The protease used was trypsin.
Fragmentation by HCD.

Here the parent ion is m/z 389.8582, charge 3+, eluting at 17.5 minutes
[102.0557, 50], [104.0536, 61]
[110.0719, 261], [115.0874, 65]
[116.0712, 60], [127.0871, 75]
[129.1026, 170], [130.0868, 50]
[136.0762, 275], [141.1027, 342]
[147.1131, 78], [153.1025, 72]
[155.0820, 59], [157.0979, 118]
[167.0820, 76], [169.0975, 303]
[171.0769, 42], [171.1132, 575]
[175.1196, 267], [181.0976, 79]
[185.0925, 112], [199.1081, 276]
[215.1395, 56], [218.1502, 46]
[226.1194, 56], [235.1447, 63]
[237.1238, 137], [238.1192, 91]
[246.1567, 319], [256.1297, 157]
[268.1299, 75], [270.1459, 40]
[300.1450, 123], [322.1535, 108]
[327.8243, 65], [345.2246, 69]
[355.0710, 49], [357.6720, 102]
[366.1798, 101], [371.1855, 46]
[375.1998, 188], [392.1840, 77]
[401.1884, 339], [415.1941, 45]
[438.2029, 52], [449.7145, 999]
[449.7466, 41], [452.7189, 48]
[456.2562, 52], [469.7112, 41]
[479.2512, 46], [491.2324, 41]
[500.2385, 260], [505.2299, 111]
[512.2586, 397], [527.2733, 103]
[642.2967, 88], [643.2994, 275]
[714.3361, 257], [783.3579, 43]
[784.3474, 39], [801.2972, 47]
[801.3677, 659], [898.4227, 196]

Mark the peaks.
  175.1196 y_1+
  246.1567 y_2+
  375.1998 y_3+
  512.2586 y_4+
  643.2994 y_5+
  322.1535 y_5++
  714.3361 y_6+
  357.6720 y_6++
  801.3677 y_7+
  401.1884 y_7++
  898.4227 y_8+
  449.7145 y_8++
  300.1450 y_8+++
  500.2385 y_9++
  366.1798 y_10+++
  169.0975 b_2+
  270.1459 b_3+
  783.3579 y_7-H2O+
  784.3474 y_7-NH3+
  392.1840 y_7-H2O++
  491.2324 y_9-H2O++
  141.1027 a_2+
  157.0979 internal-PS-CO
  167.0820 internal-PS-H2O
  171.1132 internal-PT-CO
  181.0976 internal-PT-H2O
  185.0925 internal-PS
  199.1081 internal-PT
  238.1192 internal-PSA-H2O
  256.1297 internal-PSA
  102.0557 E immonium
  104.0536 M immonium
  110.0719 H immonium

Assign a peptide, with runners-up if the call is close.
APTPSAMHEAR
Match probability: 99%